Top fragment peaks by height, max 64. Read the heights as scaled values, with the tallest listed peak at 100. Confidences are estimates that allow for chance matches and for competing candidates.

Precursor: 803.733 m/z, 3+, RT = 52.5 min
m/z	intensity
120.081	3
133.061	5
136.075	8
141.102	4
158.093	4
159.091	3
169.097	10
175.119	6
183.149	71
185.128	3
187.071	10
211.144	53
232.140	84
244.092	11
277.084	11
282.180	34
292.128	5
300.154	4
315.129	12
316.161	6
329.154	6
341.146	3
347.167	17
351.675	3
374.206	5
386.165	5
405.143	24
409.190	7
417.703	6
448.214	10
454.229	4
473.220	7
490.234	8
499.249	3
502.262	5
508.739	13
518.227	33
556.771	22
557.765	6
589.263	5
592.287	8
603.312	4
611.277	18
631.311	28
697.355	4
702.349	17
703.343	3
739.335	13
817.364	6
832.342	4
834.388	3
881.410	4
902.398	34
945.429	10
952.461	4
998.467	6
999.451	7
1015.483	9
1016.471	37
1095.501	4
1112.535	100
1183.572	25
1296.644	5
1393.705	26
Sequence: M(+15.99)EQIIADQAPIAPIYQYTN(+0.98)GR
Assignment confidence: near certain, 99%
Modified residues: oxidation on M1 and deamidation on N19
Monoisotopic mass: 2408.1682 Da
Backbone bonds with an ion: 18 of 20
Measured neutral mass: 2408.177 Da
Residues whose order the peaks leave open: M1-E2, D7-Q8
Peak labels:
120.081	3	n/a
133.061	5	n/a
136.075	8	immonium Y
141.102	4	int AP-CO
158.093	4	y1-NH3+
159.091	3	n/a
169.097	10	int AP
175.119	6	y1+
183.149	71	int PI-CO
185.128	3	int IA
187.071	10	int AD
211.144	53	int PI
232.140	84	y2+
244.092	11	int DQ
277.084	11	b2+
282.180	34	int API
292.128	5	int YQ
300.154	4	int IAD
315.129	12	int ADQ
316.161	6	n/a
329.154	6	y3-H2O+
341.146	3	b3-CH4SO+
347.167	17	y3+
351.675	3	n/a
374.206	5	int PIY
386.165	5	int ADQA
405.143	24	b3+
409.190	7	n/a
417.703	6	n/a
448.214	10	y4+
454.229	4	b4-CH4SO+
473.220	7	n/a
490.234	8	a4+
499.249	3	n/a
502.262	5	int PIYQ
508.739	13	n/a
518.227	33	b4+
556.771	22	y9++
557.765	6	n/a
589.263	5	n/a
592.287	8	y10++
603.312	4	a5+
611.277	18	y5+
631.311	28	b5+
697.355	4	y12++
702.349	17	b6+
703.343	3	n/a
739.335	13	y6+
817.364	6	n/a
832.342	4	n/a
834.388	3	n/a
881.410	4	n/a
902.398	34	y7+
945.429	10	b8+
952.461	4	n/a
998.467	6	b9-H2O+
999.451	7	b9-NH3+
1015.483	9	y8+
1016.471	37	b9+
1095.501	4	n/a
1112.535	100	y9+
1183.572	25	y10+
1296.644	5	y11+
1393.705	26	y12+

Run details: Protease for the digest: trypsin. Run on Q Exactive, fragmented with HCD.